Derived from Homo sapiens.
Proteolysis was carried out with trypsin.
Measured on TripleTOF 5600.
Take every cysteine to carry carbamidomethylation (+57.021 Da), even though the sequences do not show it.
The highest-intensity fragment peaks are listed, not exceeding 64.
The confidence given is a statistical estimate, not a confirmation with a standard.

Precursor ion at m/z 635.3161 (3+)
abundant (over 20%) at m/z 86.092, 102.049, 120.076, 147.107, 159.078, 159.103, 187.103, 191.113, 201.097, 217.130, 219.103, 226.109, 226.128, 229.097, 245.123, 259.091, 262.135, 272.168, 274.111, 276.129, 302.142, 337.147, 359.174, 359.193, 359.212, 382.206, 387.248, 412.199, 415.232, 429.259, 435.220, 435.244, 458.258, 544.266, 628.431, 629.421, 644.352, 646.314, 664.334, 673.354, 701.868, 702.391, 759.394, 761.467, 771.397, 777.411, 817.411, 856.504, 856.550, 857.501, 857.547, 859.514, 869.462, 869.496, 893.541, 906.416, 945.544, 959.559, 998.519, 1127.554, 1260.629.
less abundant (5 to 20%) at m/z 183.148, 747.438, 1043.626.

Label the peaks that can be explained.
[(262.14, "y2 +DK"), (359.19, "y3 +P"), (458.26, "y4 +V"), (644.35, "y5 +W"), (869.46, "y7 +PQ"), (998.52, "y8 +E"), (1127.55, "y9 +E"), (771.40, "y13++"), (276.13, "b3 +AFG"), (777.41, "b8"), (646.31, "b7-H2O"), (759.39, "b8-H2O")]

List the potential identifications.
AFGSPFGLEEPQWVPDK (prob. 99%)

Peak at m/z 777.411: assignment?
m/z 777.411 is b8: the first 8 residues (AFGSPFGL), charge 1+.

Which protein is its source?
Zinc finger FYVE domain-containing protein 21 (ZFYVE21, Q9BQ24), residues 29 to 45.

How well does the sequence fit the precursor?
The m/z should be 635.3123 in theory, so the error is +5.9 ppm.

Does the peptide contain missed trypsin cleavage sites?
Missed sites: 0.